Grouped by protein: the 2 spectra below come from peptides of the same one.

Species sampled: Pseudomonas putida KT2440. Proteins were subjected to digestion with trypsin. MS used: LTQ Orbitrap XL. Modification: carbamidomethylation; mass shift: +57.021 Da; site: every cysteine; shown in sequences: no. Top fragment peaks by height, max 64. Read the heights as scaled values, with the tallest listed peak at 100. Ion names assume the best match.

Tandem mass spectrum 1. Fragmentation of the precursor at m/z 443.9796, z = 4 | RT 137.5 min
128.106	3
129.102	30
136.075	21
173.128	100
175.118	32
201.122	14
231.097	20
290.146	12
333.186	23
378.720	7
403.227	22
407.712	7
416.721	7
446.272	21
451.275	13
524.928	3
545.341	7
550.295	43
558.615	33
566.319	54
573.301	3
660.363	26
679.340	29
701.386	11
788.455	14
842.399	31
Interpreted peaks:
y1 175.118
y2 290.146
y3 403.227
y4 550.295
y5 679.340
y6 842.399
y12+++ 524.928
y13+++ 558.615
b2 201.122
a2 173.128
immonium Y 136.075
Ranked matches:
1. VTLRSDKMYEFLDR, probability 0.99
Apparently also in the isolation window: SLTEIKDVLASR, 3+, precursor 444.59. Ions: y3 333.186, y4 446.272, y5 545.341, y6 660.363, y7 788.455

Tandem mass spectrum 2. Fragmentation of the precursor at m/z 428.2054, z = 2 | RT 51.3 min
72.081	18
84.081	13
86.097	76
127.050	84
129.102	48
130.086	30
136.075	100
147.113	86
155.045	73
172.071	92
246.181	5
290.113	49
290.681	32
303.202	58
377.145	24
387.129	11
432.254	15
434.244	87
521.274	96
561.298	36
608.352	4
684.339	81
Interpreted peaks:
y1 147.113
y2 246.181
y3 303.202
y4 434.244
y5 521.274
y6 684.339
b2 172.071
y1-H2O 129.102
y1-NH3 130.086
b2-NH3 155.045
immonium V 72.081
immonium K-NH3 84.081
immonium Y 136.075
Ranked matches:
1. GNYSMGVK, probability 0.99

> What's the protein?
Large ribosomal subunit protein uL5 (rplE, Q88QM3).

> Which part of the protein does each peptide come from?
VTLRSDKMYEFLDR (89-102), GNYSMGVK (126-133).

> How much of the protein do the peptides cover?
12% of the protein: 22 of 179 residues.